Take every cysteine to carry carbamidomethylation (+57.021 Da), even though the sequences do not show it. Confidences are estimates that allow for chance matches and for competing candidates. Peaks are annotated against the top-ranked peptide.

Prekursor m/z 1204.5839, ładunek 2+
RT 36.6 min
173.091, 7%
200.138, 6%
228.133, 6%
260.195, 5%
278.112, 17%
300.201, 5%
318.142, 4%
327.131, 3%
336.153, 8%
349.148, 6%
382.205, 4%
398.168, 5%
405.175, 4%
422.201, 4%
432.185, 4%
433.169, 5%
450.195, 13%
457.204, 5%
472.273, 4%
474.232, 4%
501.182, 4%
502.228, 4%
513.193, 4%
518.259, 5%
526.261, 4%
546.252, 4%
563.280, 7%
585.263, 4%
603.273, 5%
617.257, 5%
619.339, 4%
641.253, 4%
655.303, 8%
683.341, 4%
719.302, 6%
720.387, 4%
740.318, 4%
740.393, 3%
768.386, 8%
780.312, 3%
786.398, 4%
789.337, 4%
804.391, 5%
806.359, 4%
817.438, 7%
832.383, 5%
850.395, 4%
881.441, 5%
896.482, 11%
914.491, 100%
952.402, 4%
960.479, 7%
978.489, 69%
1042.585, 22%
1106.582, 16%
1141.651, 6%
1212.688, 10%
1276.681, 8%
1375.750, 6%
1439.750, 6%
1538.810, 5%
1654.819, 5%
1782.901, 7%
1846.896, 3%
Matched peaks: y2 +LK = 260.195, y5 +FM[+15.9949]E = 683.341, y7 +PT = 881.441, y8 +P = 978.489, y9 +K = 1106.582, y11 +AV = 1276.681, y12 +Y = 1439.750, y12^2+ = 720.387, b2 +TA = 173.091, b3 +Y = 336.153, b4 +N = 450.195, b5 +L = 563.280, b8 +GAD = 806.359, y4-CH4SO = 472.273, y4-H2O = 518.259, y5-CH4SO = 619.339, y7-CH4SO = 817.438, y8-CH4SO = 914.491, y8-H2O = 960.479, y9-CH4SO = 1042.585, y10-CH4SO = 1141.651, y11-CH4SO = 1212.688, y12-CH4SO = 1375.750, y13-CH4SO = 1538.810, b3-H2O = 318.142, b4-H2O = 432.185, b4-NH3 = 433.169, b5-NH3 = 546.252, b6-NH3 = 603.273, b8-NH3 = 789.337, b9-NH3 = 952.402, b15-NH3^2+ = 804.391, a4 = 422.201, internal AYN = 349.148, internal YYA = 398.168, internal ADYY = 513.193, internal PPTFM[+15.9949]E = 719.302
Rank 1: TAYNLGADYYAVKPPTFM[+15.9949]ELK
Estimated probability: 99%
Mods: oxidation on M18
Formula: C112H166N24O33S
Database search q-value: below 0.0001
Source protein: Response regulator receiver protein (Fjoh_2652, A5FGK0)
Location: 197-217
Organism: Flavobacterium johnsoniae
Residues whose order the peaks leave open: T1-A2, G6-D8, A11-V12, P15-T16, F17-E19, L20-K21

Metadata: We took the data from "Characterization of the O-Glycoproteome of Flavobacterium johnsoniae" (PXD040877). Sampled organism(s): Flavobacterium johnsoniae UW101. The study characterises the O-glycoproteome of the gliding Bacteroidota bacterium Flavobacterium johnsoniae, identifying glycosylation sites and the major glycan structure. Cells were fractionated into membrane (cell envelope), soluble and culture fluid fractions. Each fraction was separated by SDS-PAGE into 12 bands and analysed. Cleavage enzyme: trypsin. Acquisition instrument: Orbitrap Fusion Lumos.